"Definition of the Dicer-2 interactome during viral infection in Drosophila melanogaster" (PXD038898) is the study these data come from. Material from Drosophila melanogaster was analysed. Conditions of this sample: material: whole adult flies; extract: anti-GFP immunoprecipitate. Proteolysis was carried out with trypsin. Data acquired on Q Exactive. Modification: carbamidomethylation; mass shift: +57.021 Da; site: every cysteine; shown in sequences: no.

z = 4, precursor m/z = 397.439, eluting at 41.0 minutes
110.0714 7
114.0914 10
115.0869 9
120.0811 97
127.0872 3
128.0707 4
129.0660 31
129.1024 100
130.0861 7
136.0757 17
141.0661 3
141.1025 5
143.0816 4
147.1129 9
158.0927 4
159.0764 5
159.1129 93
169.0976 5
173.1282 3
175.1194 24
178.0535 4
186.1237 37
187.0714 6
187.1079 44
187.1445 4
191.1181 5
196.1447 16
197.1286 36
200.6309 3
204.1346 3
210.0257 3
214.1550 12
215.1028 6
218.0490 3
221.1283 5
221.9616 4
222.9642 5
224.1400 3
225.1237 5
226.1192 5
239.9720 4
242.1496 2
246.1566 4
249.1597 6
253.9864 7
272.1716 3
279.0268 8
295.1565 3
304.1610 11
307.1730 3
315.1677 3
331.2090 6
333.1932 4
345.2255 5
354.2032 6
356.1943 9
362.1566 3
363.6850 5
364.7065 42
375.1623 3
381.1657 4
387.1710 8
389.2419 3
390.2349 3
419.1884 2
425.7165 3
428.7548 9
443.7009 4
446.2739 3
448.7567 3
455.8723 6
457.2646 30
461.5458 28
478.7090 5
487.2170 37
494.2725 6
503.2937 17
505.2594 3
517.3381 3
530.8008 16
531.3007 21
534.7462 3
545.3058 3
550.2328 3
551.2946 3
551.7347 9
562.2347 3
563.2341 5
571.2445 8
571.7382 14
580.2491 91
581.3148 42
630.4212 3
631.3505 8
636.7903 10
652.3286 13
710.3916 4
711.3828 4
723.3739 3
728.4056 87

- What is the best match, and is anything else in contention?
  {"SVQIGESCHREER": "99%"}

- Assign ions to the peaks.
  H immonium at 110.0714 | y1-NH3 at 158.0927 | a2 at 159.1129 | b2-H2O at 169.0976 | y1 at 175.1194 | b2 at 187.1079 | y4^2 at 295.1565 | y2 at 304.1610 | b3 at 315.1677 | y5^2 at 363.6850 | y9^3 at 387.1710 | y6^2 at 443.7009 | y7-NH3^2 at 478.7090 | y7^2 at 487.2170 | y8^2 at 551.7347 | y9-H2O^2 at 571.2445 | y9-NH3^2 at 571.7382 | y9^2 at 580.2491 | y10^2 at 636.7903
Looks chimeric with: GAFGKPQGTVAR [z=3] - b2 at 129.0660 | y2 at 246.1566 | y3 at 345.2255 | y4 at 446.2739 | y5 at 503.2937 | y6 at 631.3505 | y7 at 728.4056